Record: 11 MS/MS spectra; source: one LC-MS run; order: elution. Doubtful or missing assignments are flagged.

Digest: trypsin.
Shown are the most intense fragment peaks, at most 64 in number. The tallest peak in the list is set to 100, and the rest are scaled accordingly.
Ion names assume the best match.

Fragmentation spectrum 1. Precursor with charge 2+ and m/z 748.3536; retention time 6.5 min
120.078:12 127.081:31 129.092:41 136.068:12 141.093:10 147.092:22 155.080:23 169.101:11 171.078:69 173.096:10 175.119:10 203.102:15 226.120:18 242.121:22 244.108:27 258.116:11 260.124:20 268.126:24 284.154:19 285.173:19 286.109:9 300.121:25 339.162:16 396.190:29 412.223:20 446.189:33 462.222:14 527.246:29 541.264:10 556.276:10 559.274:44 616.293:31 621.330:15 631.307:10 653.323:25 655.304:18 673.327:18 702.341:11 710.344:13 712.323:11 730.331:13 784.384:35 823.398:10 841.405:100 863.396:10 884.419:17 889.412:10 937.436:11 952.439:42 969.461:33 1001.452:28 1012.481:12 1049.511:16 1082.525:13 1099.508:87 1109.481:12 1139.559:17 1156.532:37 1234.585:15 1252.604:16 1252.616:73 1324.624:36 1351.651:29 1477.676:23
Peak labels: 559.274 (y5) | 616.293 (y6) | 784.384 (y8) | 841.405 (y9) | 969.461 (y10) | 1139.559 (y12) | 1252.616 (y13) | 527.246 (b6) | 655.304 (b7) | 712.323 (b8) | 937.436 (b11) | 541.264 (y5-H2O) | 823.398 (y9-H2O) | 952.439 (y10-NH3) | 863.396 (b10-NH3) | 226.120 (internal GPA) | 300.121 (internal P(ox)GE)
Leading candidate: AGDP(ox)GLQGPAGP(ox)P(ox)GEK, 0.40

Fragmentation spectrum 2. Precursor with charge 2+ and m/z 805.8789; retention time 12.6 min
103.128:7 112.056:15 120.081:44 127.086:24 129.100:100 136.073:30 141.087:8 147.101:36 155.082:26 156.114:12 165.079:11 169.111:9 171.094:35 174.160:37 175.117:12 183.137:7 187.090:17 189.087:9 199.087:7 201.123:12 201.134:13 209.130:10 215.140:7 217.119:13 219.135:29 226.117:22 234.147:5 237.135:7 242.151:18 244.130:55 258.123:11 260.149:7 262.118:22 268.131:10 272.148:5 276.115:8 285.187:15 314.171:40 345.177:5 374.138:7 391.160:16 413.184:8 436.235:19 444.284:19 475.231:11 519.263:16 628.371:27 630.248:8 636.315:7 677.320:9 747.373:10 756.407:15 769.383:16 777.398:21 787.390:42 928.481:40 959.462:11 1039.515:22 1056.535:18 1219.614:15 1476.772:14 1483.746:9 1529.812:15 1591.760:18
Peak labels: 444.284 (y4) | 628.371 (y6) | 436.235 (y8++) | 928.481 (y9) | 1056.535 (y10) | 1219.614 (y11) | 262.118 (b2) | 391.160 (b3) | 1039.515 (y10-NH3) | 374.138 (b3-NH3) | 120.081 (immonium F) | 136.073 (immonium Y)
Leading candidate: FNEYQGDQPSPSIK isolated at M+1, 0.99
Mods: none
Explained intensity: 24%
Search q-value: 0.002

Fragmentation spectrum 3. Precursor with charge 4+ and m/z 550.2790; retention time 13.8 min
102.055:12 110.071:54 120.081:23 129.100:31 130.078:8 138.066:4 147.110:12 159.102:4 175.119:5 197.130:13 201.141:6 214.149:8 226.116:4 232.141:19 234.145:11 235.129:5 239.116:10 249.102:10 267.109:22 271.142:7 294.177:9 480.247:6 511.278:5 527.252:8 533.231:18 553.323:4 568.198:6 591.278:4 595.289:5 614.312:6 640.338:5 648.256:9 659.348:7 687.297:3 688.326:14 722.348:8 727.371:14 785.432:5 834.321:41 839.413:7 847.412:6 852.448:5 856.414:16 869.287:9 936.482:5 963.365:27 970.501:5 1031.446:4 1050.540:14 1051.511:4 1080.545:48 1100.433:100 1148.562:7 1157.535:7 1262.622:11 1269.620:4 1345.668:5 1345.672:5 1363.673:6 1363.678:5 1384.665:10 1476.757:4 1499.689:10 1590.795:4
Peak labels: 294.177 (y2) | 480.247 (y4) | 722.348 (y6) | 936.482 (y8) | 1051.511 (y9) | 1148.562 (y10) | 1050.540 (b9) | 1262.622 (b11) | 1363.673 (b12) | 1476.757 (b13) | 1590.795 (b14) | 591.278 (y5-NH3) | 249.102 (b2-NH3) | 1345.668 (b12-H2O) | 102.055 (immonium E) | 110.071 (immonium H) | 120.081 (immonium F)
Leading candidate: HQYSVKLGHPDTLNQGEFK, 0.90
Mods: none
Explained intensity: 24%
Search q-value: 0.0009

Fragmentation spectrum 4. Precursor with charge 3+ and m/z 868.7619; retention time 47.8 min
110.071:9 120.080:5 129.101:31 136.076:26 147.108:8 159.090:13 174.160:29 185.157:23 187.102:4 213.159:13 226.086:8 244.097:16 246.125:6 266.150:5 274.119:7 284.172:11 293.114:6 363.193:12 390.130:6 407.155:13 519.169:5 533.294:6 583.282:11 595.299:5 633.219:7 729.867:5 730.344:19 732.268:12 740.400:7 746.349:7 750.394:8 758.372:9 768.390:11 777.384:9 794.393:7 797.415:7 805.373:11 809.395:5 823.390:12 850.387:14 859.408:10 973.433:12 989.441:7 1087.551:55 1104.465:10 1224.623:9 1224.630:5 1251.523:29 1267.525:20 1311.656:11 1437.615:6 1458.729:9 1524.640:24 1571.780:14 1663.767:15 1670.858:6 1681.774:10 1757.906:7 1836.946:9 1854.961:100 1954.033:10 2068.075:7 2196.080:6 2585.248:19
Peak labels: 363.193 (y3) | 533.294 (y5) | 1087.551 (y11) | 1224.623 (y12) | 1311.656 (y13) | 1458.729 (y14) | 729.867 (y14++) | 1670.858 (y16) | 1757.906 (y17) | 1854.961 (y18) | 1954.033 (y19) | 2068.075 (y20) | 244.097 (b2) | 407.155 (b3) | 129.101 (y1-H2O) | 1836.946 (y18-H2O) | 226.086 (b2-H2O) | 390.130 (b3-NH3) | 519.169 (b4-NH3) | 633.219 (b5-NH3) | 213.159 (internal VI) | 293.114 (internal YE) | 110.071 (immonium H) | 120.080 (immonium F) | 136.076 (immonium Y)
Leading candidate: QDYENVPSVIFSHPEAGSIGLSEK isolated at M+1, 0.98
Mods: none
Explained intensity: 47%
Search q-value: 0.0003

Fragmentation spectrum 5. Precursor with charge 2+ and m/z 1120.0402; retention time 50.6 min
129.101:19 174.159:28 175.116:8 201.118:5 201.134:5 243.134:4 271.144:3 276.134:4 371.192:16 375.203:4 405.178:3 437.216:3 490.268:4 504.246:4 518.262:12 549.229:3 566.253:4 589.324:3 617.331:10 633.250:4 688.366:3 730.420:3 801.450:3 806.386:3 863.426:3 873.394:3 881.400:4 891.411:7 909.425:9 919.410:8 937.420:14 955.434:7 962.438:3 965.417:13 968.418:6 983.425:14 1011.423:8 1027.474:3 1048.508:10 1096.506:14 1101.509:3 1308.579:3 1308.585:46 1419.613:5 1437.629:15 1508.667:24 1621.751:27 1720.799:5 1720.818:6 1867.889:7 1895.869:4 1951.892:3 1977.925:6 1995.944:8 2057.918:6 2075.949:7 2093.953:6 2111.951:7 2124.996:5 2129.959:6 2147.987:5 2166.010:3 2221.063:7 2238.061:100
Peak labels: 437.216 (y3) | 566.253 (y4) | 968.418 (y7) | 1096.506 (y8) | 1308.585 (y10) | 1437.629 (y11) | 1508.667 (y12) | 1621.751 (y13) | 1720.818 (y14) | 1867.889 (y15) | 1995.944 (y16) | 2124.996 (y17) | 243.134 (b2) | 371.192 (b3) | 518.262 (b4) | 617.331 (b5) | 730.420 (b6) | 801.450 (b7) | 549.229 (y4-NH3) | 1419.613 (y11-H2O) | 1977.925 (y16-H2O) | 490.268 (a4) | 2238.061 (p) | 375.203 (internal QFV) | 405.178 (internal EQF) | 504.246 (internal EQFV)
Leading candidate: IEQFVLAEPDKSWEEFDR isolated at M+1, 0.99
Mods: none
Explained intensity: 57%
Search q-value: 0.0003

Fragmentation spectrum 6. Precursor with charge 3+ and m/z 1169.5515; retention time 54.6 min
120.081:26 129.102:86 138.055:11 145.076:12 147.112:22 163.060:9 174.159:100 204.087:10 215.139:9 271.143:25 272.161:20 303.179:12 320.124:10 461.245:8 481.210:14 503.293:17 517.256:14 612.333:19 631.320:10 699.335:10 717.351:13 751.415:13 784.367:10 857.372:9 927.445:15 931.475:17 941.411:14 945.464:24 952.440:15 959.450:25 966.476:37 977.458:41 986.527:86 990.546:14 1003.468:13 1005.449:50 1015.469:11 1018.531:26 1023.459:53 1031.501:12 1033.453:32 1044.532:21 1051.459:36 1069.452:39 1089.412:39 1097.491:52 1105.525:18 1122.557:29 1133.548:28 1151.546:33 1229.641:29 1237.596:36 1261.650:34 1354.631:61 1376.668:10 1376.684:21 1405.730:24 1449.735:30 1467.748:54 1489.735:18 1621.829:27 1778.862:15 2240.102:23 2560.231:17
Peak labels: 147.112 (y1) | 1018.531 (y9) | 1261.650 (y12) | 631.320 (y12++) | 1376.684 (y13) | 945.464 (b9) | 1044.532 (b10) | 129.102 (y1-H2O) | 927.445 (b9-H2O) | 120.081 (immonium F)
Leading candidate: FPGNESLTVVEGGDFSYTDLDGSVSSHQGLYVK isolated at M+2, 0.60

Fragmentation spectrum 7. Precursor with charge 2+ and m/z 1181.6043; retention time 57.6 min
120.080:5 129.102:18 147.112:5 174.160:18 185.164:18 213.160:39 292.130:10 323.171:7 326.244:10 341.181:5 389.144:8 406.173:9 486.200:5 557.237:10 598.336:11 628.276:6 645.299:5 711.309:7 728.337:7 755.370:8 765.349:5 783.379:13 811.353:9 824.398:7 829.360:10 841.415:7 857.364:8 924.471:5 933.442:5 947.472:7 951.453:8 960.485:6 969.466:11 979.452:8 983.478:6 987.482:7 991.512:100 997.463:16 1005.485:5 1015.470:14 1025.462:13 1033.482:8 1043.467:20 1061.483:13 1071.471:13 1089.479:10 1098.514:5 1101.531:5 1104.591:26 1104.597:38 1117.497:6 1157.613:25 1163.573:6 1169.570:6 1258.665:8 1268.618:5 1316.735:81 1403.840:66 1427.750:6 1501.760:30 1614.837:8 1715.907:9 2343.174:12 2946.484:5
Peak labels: 147.112 (y1) | 1501.760 (y13) | 1614.837 (y14) | 1715.907 (y15) | 645.299 (b6) | 129.102 (y1-H2O) | 728.337 (b7-H2O) | 841.415 (b8-H2O)
Leading candidate: SVTEEVTIIIEDVDPQM(ox)ANLK isolated at M+2, 0.50 or SVTEEVTIIIEDVDP(ox)QMANLK isolated at M+2, 0.05
Positional isomers that this scan does not fully resolve.

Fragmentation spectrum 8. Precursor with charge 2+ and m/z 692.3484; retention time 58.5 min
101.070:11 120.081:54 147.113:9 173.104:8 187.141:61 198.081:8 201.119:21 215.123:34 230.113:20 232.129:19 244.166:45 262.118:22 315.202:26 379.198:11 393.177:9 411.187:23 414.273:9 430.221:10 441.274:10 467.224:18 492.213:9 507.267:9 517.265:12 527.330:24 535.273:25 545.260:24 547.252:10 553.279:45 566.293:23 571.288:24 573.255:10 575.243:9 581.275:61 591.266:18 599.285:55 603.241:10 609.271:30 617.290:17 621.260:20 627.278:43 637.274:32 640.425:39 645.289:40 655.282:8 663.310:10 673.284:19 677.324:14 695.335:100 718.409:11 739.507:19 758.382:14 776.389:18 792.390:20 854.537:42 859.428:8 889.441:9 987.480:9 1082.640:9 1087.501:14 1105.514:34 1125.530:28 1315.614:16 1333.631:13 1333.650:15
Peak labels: 232.129 (y2) | 379.198 (y3) | 677.324 (b6) | 776.389 (b7) | 591.266 (y5-NH3) | 758.382 (b7-H2O) | 859.428 (b8-H2O) | 987.480 (b9-H2O) | 187.141 (a2) | 101.070 (immonium Q) | 120.081 (immonium F)
Leading candidate: TINSFNVTQFNV, 0.80

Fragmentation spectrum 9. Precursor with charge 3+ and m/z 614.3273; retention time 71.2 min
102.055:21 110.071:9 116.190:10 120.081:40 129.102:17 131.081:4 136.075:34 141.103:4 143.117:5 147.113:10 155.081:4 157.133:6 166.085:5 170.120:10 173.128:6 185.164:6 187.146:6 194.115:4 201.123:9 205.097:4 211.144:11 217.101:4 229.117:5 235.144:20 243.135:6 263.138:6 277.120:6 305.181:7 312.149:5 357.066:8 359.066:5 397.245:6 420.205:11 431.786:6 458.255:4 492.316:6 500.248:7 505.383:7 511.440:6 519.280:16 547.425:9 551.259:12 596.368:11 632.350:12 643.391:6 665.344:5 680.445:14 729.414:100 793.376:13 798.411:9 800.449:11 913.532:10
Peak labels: 147.113 (y1) | 305.181 (y3) | 420.205 (y4) | 519.280 (y5) | 729.414 (y7) | 800.449 (y8) | 913.532 (y9) | 263.138 (b2) | 798.411 (b7) | 129.102 (y1-H2O) | 201.123 (y2-NH3) | 235.144 (a2) | 211.144 (internal PL) | 243.135 (internal EL) | 277.120 (internal FE) | 102.055 (immonium E) | 120.081 (immonium F) | 136.075 (immonium Y)
Leading candidate: YVTSSLFELAPLVDSAK isolated at M+1, 0.99
Mods: none
Explained intensity: 59%
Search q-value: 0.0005

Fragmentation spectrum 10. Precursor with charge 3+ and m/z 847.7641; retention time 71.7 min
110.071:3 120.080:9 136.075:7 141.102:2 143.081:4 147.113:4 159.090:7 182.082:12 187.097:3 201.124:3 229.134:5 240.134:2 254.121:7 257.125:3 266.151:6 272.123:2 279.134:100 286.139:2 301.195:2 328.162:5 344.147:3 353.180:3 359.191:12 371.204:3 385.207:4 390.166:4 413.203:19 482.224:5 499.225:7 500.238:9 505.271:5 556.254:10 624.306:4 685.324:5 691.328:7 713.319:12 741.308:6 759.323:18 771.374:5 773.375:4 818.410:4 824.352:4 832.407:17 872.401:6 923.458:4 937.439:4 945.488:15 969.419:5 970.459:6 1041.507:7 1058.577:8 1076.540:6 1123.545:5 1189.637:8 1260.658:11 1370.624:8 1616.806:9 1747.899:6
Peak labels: 147.113 (y1) | 359.191 (y3) | 832.407 (y8) | 945.488 (y9) | 1058.577 (y10) | 970.459 (b9) | 1041.507 (b10) | 1370.624 (b13) | 500.238 (y5-NH3) | 482.224 (b5-NH3) | 1123.545 (b11-NH3) | 286.139 (internal AVD) | 328.162 (internal QQA) | 344.147 (internal DDL)
Leading candidate: ANVDVTNQQAVDDLLLSLDGTPN(deam)K, 0.80

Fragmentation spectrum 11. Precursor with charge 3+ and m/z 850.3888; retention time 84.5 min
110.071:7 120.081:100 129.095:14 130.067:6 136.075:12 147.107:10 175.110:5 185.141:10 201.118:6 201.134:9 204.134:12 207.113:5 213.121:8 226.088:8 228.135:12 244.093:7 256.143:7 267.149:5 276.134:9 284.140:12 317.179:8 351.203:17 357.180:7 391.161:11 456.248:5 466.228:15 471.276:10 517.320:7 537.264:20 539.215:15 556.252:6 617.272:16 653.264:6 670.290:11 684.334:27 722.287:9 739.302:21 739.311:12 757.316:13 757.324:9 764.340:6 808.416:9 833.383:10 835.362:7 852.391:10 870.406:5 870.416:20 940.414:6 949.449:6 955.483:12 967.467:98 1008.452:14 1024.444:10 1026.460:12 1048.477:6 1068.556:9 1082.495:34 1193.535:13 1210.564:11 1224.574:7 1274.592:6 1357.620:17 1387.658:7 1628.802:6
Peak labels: 204.134 (y2) | 351.203 (y3) | 466.228 (y4) | 537.264 (y5) | 684.334 (y6) | 870.416 (y7) | 967.467 (y8) | 1082.495 (y9) | 1210.564 (y10) | 1357.620 (y11) | 556.252 (b5) | 670.290 (b6) | 757.324 (b7) | 870.406 (b8) | 949.449 (y8-H2O) | 1193.535 (y10-NH3) | 539.215 (b5-NH3) | 653.264 (b6-NH3) | 739.311 (b7-H2O) | 852.391 (b8-H2O) | 940.414 (b9-NH3) | 1026.460 (b10-H2O) | 244.093 (internal QD) | 256.143 (internal PW-CO) | 276.134 (internal FQ) | 284.140 (internal PW) | 391.161 (internal FQD) | 617.272 (internal PWFAD) | 764.340 (internal PWFADF) | 120.081 (immonium F)
Leading candidate: QNQNANSLSSFFQDPWFADFGK isolated at M+1, 0.99
Mods: none
Explained intensity: 65%
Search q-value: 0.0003